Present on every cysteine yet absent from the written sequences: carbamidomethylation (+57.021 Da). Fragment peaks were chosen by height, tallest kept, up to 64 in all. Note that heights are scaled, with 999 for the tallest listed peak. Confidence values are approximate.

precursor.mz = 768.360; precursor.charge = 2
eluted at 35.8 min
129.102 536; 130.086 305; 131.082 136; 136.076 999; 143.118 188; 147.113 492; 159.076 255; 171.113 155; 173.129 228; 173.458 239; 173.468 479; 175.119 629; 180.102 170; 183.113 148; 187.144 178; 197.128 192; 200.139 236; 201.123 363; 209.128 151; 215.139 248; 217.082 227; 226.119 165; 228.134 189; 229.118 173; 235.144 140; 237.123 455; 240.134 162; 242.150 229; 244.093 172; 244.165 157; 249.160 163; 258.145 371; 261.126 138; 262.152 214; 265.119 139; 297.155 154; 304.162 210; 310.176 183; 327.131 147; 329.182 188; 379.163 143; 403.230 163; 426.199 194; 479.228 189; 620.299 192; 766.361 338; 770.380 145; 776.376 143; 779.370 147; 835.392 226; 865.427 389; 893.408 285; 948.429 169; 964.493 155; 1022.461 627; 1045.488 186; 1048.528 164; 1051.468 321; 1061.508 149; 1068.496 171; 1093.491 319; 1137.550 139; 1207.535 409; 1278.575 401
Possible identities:
* SAVANAENNFDLDR | firm, 99%
Modified residues: none
Elemental formula: C63H98N20O25
Intensity explained: 28%
Bond coverage: 9 of 13
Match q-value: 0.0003
Neutral mass: 1534.705 Da
Order not shown by the fragments: S1-A2, N9-D11, L12-D13
Peak identities:
129.102 536 = ?; 130.086 305 = ?; 131.082 136 = a2; 136.076 999 = ?; 143.118 188 = ?; 147.113 492 = ?; 159.076 255 = b2; 171.113 155 = ?; 173.129 228 = ?; 173.458 239 = ?; 173.468 479 = ?; 175.119 629 = y1; 180.102 170 = ?; 183.113 148 = ?; 187.144 178 = ?; 197.128 192 = ?; 200.139 236 = ?; 201.123 363 = ?; 209.128 151 = ?; 215.139 248 = ?; 217.082 227 = ?; 226.119 165 = ?; 228.134 189 = ?; 229.118 173 = ?; 235.144 140 = ?; 237.123 455 = ?; 240.134 162 = b3-H2O; 242.150 229 = internal AVA; 244.093 172 = ?; 244.165 157 = ?; 249.160 163 = ?; 258.145 371 = b3; 261.126 138 = ?; 262.152 214 = ?; 265.119 139 = ?; 297.155 154 = ?; 304.162 210 = ?; 310.176 183 = ?; 327.131 147 = ?; 329.182 188 = b4; 379.163 143 = ?; 403.230 163 = y3; 426.199 194 = b5-NH3; 479.228 189 = ?; 620.299 192 = ?; 766.361 338 = ?; 770.380 145 = ?; 776.376 143 = ?; 779.370 147 = y6; 835.392 226 = ?; 865.427 389 = ?; 893.408 285 = y7; 948.429 169 = ?; 964.493 155 = ?; 1022.461 627 = y8; 1045.488 186 = ?; 1048.528 164 = ?; 1051.468 321 = ?; 1061.508 149 = ?; 1068.496 171 = ?; 1093.491 319 = y9; 1137.550 139 = ?; 1207.535 409 = y10; 1278.575 401 = y11

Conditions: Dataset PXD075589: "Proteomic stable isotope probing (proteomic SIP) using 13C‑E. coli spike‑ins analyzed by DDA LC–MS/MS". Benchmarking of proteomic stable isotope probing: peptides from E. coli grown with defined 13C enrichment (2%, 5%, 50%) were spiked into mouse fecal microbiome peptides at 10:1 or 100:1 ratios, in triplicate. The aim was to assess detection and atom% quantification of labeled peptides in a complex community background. Fecal and culture pellets lysed in SDS/DTT with sonication, TCA/acetone precipitation, urea resolubilisation, iodoacetamide alkylation, FASP trypsin digestion, desalting; spike-in mixes analysed by nanoLC-MS/MS (XSelect CSH C18) on Orbitrap Fusion in DDA mode. The sample: organism: mouse gut microbiome with Escherichia coli spike-in; material: feces peptides spiked with E. coli peptides; treatment: 13C-labeled E. coli peptide spike-in; dose: 2 atom% 13C. enzyme=trypsin. Fragment spectra were generated by HCD and measured on Orbitrap Fusion.